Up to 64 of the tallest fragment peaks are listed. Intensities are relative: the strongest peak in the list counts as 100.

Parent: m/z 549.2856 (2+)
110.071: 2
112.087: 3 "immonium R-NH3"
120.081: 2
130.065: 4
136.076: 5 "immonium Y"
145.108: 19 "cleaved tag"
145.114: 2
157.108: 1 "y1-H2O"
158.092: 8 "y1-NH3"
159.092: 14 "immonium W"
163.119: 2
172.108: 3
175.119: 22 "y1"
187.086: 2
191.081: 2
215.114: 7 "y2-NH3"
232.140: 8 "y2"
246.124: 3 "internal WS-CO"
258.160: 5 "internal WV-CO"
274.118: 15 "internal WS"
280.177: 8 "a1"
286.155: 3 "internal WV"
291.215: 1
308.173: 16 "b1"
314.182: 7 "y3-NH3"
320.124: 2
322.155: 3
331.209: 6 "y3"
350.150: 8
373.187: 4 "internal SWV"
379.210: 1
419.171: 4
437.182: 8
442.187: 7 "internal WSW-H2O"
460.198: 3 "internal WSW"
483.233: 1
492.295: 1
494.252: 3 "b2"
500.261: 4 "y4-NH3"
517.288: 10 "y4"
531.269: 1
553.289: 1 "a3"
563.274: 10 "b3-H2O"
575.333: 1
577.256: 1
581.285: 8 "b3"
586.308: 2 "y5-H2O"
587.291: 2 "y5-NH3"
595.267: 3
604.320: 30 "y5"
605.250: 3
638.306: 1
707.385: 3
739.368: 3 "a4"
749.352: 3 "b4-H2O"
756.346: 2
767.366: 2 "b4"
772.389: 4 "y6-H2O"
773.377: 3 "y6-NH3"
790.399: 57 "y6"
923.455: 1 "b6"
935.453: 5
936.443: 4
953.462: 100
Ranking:
- (+144.10)-YWSWVGR [firm, 99%]
Mods: an iTRAQ 4-plex tag on the N-terminus; Elemental formula: C51[13C]3H72N13[15N]O11; Error: -0.9 ppm; Explained intensity: 64%; Backbone bonds with an ion: 6 of 6; Protein match: Probable threonine protease PRSS50 (Prss50, Q8BLH5); Protein's organism: Mus musculus; Precursor neutral mass: 1096.557 Da

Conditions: Organism of origin: Mus musculus. The sample: material: sperm; itraq mix: Cmtm4 knockout and wild type. Cleavage enzyme: trypsin. Mass spectrometer used: Q Exactive.